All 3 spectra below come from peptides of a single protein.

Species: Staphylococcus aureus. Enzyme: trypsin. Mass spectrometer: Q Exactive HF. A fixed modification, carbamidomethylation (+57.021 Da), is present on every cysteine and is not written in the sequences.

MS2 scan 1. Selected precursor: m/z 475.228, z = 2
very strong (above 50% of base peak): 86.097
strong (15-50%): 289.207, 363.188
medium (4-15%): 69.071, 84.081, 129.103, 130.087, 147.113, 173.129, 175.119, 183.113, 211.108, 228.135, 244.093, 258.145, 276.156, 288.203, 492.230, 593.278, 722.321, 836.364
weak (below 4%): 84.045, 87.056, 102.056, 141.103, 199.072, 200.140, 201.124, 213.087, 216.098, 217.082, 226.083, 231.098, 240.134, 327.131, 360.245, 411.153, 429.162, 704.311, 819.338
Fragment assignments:
- immonium E-H2O, 84.05
- immonium K-NH3, 84.08
- immonium L/I, 86.10
- immonium N, 87.06
- immonium E, 102.06
- y1-H2O, 129.10
- y1-NH3, 130.09
- y1, 147.11
- int. ES-H2O, 199.07
- a2, 200.14
- b2-NH3, 211.11
- int. ET-H2O, 213.09
- int. NE-CO, 216.10
- int. ES, 217.08
- int. NE-H2O, 226.08
- b2, 228.14
- int. ET, 231.10
- int. NE, 244.09
- y2-H2O, 258.15
- y2, 276.16
- y3, 363.19
- y4, 492.23
- y5, 593.28
- y6-H2O, 704.31
- y6, 722.32
- y7-NH3, 819.34
- y7, 836.36
Assignment: INETESEK
Certainty: 99%

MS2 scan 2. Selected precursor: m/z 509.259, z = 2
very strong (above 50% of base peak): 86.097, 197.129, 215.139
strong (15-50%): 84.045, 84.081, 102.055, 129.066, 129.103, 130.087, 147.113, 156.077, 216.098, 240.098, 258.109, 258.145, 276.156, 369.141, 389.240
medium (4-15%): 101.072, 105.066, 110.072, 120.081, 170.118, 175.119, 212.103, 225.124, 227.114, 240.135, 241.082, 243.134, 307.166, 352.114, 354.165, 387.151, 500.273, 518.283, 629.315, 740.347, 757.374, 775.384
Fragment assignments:
- immonium E-H2O, 84.05
- immonium K-NH3, 84.08
- immonium L/I, 86.10
- immonium Q, 101.07
- a1, 102.06
- y1-H2O, 129.10
- y1-NH3, 130.09
- y1, 147.11
- a2, 215.14
- b2-H2O, 225.12
- int. EQ-H2O, 240.10
- b2, 243.13
- int. EQ, 258.11
- y2-H2O, 258.15
- y2, 276.16
- b3-H2O, 354.17
- int. EQE-H2O, 369.14
- int. EQE, 387.15
- y3, 389.24
- y4-H2O, 500.27
- y4, 518.28
- y5-NH3, 629.32
- y6-H2O, 757.37
- y6, 775.38
Assignment: EIEQEIEK
Certainty: 99%

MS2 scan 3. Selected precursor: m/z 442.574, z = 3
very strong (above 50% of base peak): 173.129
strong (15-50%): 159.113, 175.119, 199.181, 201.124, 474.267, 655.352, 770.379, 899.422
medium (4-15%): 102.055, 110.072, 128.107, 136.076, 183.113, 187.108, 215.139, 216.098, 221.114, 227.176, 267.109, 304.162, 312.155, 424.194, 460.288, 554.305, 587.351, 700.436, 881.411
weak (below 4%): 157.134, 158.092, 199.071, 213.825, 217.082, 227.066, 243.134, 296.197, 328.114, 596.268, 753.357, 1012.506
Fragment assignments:
- immonium E, 102.06
- immonium H, 110.07
- y1-NH3, 158.09
- int. LS-CO, 173.13
- y1, 175.12
- int. LS-H2O, 183.11
- int. DT-H2O, 199.07
- a2, 199.18
- int. LS, 201.12
- int. TL, 215.14
- int. DT, 217.08
- y3 2+, 221.11
- b2, 227.18
- int. LE, 243.13
- int. HE, 267.11
- b3-H2O, 296.20
- y2, 304.16
- y3-NH3, 424.19
- y4, 554.31
- y5, 655.35
- y6-NH3, 753.36
- y6, 770.38
- y7-H2O, 881.41
- y7, 899.42
- y8, 1012.51
Assignment: LLSLEDTLHER
Certainty: 99%

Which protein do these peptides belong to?
ATP-dependent Clp protease ATP-binding subunit ClpC (clpC, Q99W78).

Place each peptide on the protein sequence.
EIEQEIEK (415-422), INETESEK (491-498), LLSLEDTLHER (499-509).

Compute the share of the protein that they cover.
Coverage 3% (27/818 residues).